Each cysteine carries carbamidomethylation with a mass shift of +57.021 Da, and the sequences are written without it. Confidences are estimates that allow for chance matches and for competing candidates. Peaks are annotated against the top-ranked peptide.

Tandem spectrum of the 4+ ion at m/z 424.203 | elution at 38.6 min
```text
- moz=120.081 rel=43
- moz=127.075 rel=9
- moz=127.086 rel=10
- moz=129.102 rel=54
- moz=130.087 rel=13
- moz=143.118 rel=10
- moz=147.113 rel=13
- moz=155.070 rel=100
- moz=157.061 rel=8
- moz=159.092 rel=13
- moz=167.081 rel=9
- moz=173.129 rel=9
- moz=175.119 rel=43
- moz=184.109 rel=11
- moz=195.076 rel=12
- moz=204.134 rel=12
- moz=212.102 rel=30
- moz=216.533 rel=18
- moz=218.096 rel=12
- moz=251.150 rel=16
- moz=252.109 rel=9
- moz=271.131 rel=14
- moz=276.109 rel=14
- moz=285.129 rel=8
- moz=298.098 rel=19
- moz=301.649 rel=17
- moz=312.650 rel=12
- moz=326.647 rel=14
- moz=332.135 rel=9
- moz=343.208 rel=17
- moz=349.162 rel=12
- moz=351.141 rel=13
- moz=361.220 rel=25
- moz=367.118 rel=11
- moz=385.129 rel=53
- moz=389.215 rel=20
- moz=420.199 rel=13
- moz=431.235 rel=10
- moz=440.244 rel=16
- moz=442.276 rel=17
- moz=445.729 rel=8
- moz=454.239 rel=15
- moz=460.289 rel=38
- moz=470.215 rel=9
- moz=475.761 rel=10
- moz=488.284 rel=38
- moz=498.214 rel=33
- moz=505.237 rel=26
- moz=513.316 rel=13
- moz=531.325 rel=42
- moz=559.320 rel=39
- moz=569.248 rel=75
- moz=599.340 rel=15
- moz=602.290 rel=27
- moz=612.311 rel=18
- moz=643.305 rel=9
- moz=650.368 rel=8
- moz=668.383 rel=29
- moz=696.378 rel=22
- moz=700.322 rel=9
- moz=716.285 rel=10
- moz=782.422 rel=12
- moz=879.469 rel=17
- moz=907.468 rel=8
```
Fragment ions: y1 +R = 175.12, y3 +VS(+27.99) = 389.22, y4 +V = 488.28, y5 +A = 559.32, y6 +H = 696.38, y8 +PN = 907.47, y8²⁺ = 454.24, b3 +SCH = 385.13, b4 +L = 498.21, b5 +A = 569.25, b5²⁺ = 285.13, b6 +M(+15.99) = 716.29, y8-NH3²⁺ = 445.73, b3-H2O = 367.12, a4 = 470.22, int. PNH = 349.16, int. APNH = 420.20
Peptide: SCHLAM(+15.99)APNHAVVS(+27.99)R - 0.35

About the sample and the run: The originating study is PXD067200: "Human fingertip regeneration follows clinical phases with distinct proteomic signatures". Species: Homo sapiens. Sample conditions: material: wound fluid; clinical group: fingertip amputation wound; treatment: silicone finger cap. The digestion used trypsin. Data were collected on Q Exactive HF.